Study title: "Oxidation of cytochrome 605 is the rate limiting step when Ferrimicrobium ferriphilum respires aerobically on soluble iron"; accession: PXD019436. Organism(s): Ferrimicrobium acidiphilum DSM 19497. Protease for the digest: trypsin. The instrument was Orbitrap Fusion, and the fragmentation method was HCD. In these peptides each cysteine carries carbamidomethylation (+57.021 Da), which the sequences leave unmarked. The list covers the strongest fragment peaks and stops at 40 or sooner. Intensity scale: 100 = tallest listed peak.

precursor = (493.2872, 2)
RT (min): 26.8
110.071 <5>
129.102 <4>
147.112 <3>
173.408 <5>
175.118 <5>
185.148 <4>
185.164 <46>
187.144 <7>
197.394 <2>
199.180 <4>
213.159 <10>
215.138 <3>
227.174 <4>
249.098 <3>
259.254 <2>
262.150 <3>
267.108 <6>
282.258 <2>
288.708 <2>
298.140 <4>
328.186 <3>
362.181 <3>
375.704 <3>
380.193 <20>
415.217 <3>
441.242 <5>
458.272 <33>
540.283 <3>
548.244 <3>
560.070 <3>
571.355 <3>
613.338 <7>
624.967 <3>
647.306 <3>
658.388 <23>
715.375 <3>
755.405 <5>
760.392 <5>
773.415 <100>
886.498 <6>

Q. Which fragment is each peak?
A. y1 +R 175.118, y4 +PSV 458.272, y5 +L 571.355, y6 +S 658.388, y7 +D 773.415, y8 +I 886.498, b2 +VI 213.159, b3 +D 328.186, b4 +S 415.217, y4-NH3 441.242, y7-H2O 755.405, a2 185.164

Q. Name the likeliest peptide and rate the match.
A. VIDSLPSVR 99%

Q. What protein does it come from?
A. Multifunctional 2-oxoglutarate metabolism enzyme (kgd, A0A0D8FS52), residues 820 to 828.

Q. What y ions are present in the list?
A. y1, y4, y5, y6, y7 and y8.

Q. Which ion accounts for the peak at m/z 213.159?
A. The m/z 213.159 peak is b2, meaning the first 2 residues (VI), charge 1+.

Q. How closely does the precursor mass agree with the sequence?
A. A theoretical m/z of 493.2875 puts the error at -0.6 ppm.